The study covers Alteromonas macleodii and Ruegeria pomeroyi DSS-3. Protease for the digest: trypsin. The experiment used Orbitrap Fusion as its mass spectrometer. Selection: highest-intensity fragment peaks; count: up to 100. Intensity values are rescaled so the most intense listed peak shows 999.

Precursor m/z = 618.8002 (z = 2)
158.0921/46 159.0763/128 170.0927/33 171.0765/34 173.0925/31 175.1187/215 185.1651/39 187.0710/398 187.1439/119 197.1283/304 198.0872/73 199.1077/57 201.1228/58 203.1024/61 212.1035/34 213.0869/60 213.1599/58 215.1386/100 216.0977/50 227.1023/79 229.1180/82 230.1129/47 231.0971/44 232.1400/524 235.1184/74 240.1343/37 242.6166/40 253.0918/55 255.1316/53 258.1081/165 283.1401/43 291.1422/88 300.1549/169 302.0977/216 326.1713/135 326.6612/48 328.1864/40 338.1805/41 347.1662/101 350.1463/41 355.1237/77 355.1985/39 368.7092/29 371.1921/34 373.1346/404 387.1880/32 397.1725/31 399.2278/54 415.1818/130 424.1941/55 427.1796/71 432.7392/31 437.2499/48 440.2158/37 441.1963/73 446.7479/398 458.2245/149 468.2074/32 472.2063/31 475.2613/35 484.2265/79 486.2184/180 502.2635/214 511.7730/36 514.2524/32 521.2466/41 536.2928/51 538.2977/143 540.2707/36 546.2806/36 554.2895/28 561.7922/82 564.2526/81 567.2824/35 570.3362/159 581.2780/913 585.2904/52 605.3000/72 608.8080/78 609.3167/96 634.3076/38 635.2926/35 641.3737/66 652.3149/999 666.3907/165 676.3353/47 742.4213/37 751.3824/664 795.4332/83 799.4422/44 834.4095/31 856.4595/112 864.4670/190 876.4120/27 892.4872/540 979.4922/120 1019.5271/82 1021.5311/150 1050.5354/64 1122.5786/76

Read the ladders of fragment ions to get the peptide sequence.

Converting the precursor at m/z 618.8002 (2+) to neutral mass gives 1235.586 Da.

In the y series, reading runs from the C-terminus and begins at water plus a proton (19.018):
y1 175.1187: +156.1009 = R
y2 232.1400: +57.0213 = G
y3 347.1662: +115.0262 = D
y4 484.2265: +137.0603 = H
y5 581.2780: +97.0515 = P
y6 652.3149: +71.0369 = A
y7 751.3824: +99.0675 = V
y8 864.4670: +113.0846 = L/I
y9 979.4922: +115.0252 = D
y10 1050.5354: +71.0432 = A
End of the y ladder to MH+: 186.06 = possibly A + D, or E + G (order not shown)

b-ion ladder, read starting at the N-terminus, from a single proton (1.007):
b ion 187.0710: +186.0637 = possibly W, or A + D, or E + G (order not shown)
b ion 258.1081: +71.0371 = A
b ion 373.1346: +115.0265 = D
b ion 486.2184: +113.0838 = L/I
b ion 585.2904: +99.0720 = V

Combined: <gap 186.0637>ADLVAPHDGR. These steps give only the mass of each gap. L stands for leucine or isoleucine, which have the same mass.

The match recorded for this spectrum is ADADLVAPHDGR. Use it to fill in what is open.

AD accounts for the 186.0637 gap (calc. 186.064).
The whole peptide comes to 1235.589 Da, against 1235.586 measured.

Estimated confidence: 99%
Marked peaks:
  652.3149 y6
  581.2780 y5
  751.3824 y7
  232.1400 y2
  373.1346 b4
  187.0710 b2
  302.0977 int. DAD
  175.1187 y1
  864.4670 y8
  486.2184 b5
  300.1549 int. ADL
  258.1081 b3
  458.2245 a5
  415.1818 int. DADL
  159.0763 a2
  979.4922 y9
  347.1662 y3
  229.1180 int. DL
  564.2526 y5-NH3
  484.2265 y4
  355.1237 b4-H2O
  235.1184 int. PH
  1050.5354 y10
  201.1228 int. DL-CO
  213.1599 int. LV
  253.0918 int. HD
  585.2904 b6
  326.6612 y6 2+
  230.1129 a3
  158.0921 y1-NH3
  350.1463 int. PHD
  328.1864 int. DLV
  185.1651 int. LV-CO
  634.3076 y6-H2O
  635.2926 y6-NH3
  468.2074 b5-H2O
  432.7392 y8 2+
Apparently also in the isolation window: ITEPEKTVYR, 2+, precursor 618.33. Ions: b2 215.1386, y2 338.1805, y3 437.2499, y4 538.2977, y5 666.3907, y6 795.4332, y7 892.4872, y8 1021.5311, y9 1122.5786